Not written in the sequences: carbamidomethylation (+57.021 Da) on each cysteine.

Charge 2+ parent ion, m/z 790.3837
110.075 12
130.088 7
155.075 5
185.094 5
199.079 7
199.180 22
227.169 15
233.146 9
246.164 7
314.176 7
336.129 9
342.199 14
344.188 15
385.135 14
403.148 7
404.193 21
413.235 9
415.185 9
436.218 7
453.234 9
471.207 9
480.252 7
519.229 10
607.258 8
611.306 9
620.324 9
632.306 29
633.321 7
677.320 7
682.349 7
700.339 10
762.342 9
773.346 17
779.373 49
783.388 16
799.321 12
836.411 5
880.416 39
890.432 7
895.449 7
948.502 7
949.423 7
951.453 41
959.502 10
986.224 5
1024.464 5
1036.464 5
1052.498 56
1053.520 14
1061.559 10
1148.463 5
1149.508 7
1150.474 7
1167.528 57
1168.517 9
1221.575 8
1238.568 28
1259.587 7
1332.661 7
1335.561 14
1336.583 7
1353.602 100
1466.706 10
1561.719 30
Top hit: LIDADTATFLDRND
Confidence in the match: firm
Modifications: none
Elemental formula: C67H106N18O26
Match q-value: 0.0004
Observed mass: 1578.753 Da
Order not shown by the fragments: N13-D14
Identified fragments: a(2) at 199.180, b(3) at 342.199, internal DADT at 403.148, y(3) at 404.193, b(4) at 413.235, internal IDAD at 415.185, b(6)-H2O at 611.306, y(5) at 632.306, b(7)-H2O at 682.349, b(7) at 700.339, y(6)-NH3 at 762.342, y(6) at 779.373, b(8)-H2O at 783.388, y(7) at 880.416, y(8) at 951.453, y(9) at 1052.498, b(10) at 1061.559, y(10)-H2O at 1149.508, y(10) at 1167.528, y(11) at 1238.568, b(12) at 1332.661, y(12)-H2O at 1335.561, y(12)-NH3 at 1336.583, y(12) at 1353.602

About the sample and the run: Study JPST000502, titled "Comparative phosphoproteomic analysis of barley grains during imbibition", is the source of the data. Recorded for this sample: organism: Hordeum vulgare; strain: Golden Promise; material: embryo; extract: phosphopeptide enrichment (HAMMOC, titania). enzyme=trypsin. The measurements were made on TripleTOF 5600.